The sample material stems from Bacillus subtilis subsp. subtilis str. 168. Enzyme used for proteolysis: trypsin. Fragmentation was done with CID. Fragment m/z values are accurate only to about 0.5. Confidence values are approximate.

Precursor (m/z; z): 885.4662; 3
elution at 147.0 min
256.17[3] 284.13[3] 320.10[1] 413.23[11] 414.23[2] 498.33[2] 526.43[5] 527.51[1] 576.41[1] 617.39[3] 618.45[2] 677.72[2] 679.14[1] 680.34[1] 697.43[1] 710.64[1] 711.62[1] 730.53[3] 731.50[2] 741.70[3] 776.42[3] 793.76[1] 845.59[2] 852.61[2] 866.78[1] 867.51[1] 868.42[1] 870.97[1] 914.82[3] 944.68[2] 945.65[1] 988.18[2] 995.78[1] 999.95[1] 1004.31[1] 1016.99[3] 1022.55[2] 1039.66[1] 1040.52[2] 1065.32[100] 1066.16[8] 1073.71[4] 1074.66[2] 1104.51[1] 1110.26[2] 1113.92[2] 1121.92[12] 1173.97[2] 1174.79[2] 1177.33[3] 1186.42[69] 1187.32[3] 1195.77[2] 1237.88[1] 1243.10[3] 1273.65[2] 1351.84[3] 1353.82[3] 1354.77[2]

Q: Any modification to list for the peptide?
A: Yes. Mods: carbamidomethylation on the N-terminus and carbamidomethylation on C9.

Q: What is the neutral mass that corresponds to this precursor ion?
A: 2653.377 Da = 3 × (m/z − 1.00728).

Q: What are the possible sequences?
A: (cam)-LIEIPGFSC(cam)VKPEGAFYLFPNAK, fairly confident, 85%

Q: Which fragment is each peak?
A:
m/z 256.17: a2
m/z 284.13: b2
m/z 413.23: b3
m/z 414.23: b3 isotope
m/z 526.43: b4
m/z 527.51: b4 isotope
m/z 677.72: y12^2+
m/z 741.70: y13^2+
m/z 1016.99: y18^2+
m/z 1040.52: b18^2+
m/z 1065.32: y19^2+
m/z 1121.92: y20^2+
m/z 1177.33: y21-H2O^2+
m/z 1186.42: y21^2+
m/z 1243.10: y22^2+
m/z 1353.82: y12
m/z 1354.77: y12 isotope

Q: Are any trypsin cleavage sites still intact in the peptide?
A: No site was missed.

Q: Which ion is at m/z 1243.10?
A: m/z 1243.10 = y22^2+; the last 22 residues (IEIPGFSCVKPEGAFYLFPNAK), charge 2+.

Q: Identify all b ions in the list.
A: b2, b3, b4 and b18.

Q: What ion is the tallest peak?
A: At m/z 1065.32: y19^2+, corresponding to the last 19 residues (PGFSCVKPEGAFYLFPNAK), charge 2+.